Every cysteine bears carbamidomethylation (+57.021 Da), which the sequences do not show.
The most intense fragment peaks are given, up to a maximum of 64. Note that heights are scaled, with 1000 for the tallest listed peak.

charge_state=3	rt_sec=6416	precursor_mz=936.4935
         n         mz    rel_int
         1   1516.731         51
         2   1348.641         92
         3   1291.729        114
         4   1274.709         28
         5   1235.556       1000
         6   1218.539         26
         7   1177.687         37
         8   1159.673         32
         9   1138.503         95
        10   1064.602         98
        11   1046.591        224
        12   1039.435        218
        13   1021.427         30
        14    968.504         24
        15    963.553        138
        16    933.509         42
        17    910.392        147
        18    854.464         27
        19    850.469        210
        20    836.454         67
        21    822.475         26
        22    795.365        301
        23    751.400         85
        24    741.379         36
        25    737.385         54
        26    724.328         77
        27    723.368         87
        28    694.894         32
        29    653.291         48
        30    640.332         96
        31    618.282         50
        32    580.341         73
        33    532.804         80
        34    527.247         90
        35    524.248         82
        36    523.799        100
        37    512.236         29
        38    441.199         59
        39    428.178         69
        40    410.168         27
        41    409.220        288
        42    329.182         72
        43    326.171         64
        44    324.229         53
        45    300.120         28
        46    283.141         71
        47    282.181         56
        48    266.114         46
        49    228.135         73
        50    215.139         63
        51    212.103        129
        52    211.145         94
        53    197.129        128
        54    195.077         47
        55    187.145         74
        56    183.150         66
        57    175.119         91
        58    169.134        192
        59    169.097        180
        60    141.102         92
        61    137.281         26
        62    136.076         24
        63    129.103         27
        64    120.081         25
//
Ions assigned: 175.119: y1 +R; 409.220: y3 +YA; 524.248: y4 +D; 653.291: y5 +E; 724.328: y6 +A; 795.365: y7 +A; 910.392: y8 +D; 1039.435: y9 +E; 1138.503: y10 +V; 1235.556: y11 +P; 618.282: y11^2+; 1348.641: y12 +L; 1516.731: y14 +PA; 211.145: b2 +LP; 324.229: b3 +I; 751.400: b7; 850.469: b8 +V; 963.553: b9 +L; 1064.602: b10 +T; 1177.687: b11 +I; 1291.729: b12 +N; 1021.427: y9-H2O; 1218.539: y11-NH3; 1046.591: b10-H2O; 1159.673: b11-H2O; 1274.709: b12-NH3; 183.150: a2; 822.475: a8; 141.102: internal PA-CO; 169.097: internal PA; 169.134: internal PV-CO; 187.145: internal LT-CO; 197.129: internal PV; 212.103: internal NP; 215.139: internal LT; 228.135: internal QV; 282.181: internal PAL; 283.141: internal NPA; 300.120: internal PDS; 326.171: internal IPD; 329.182: internal TIN; 428.178: internal PDSQ; 441.199: internal PVED; 512.236: internal PVEDA; 527.247: internal PDSQV; 640.332: internal PDSQVL; 136.076: imm Y
Candidate: LPIPDSQVLTINPALPVEDAAEDYAR
Probability: 99%
Formula: C125H199N31O42; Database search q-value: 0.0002; Protein match: 6-phosphogluconolactonase (Pgls, Q9CQ60); Position in protein: 103-128; Protein's organism: Mus musculus; Neutral mass: 2806.459 Da; Residues the ladder does not order: L1-P2, P4-Q7, P13-A14, Y24-A25

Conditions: Species of origin: Mus musculus. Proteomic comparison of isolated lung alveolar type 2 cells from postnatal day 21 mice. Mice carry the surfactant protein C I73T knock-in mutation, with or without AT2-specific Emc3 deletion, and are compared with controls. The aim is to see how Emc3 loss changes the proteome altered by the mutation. Recorded for this sample: strain: C57BL/6J; material: isolated lung alveolar type 2 cells; genotype: Sftpc I73T knock-in (I73T/CreERT). The protease here was trypsin. Mass spectrometer Q Exactive HF, fragmentation HCD.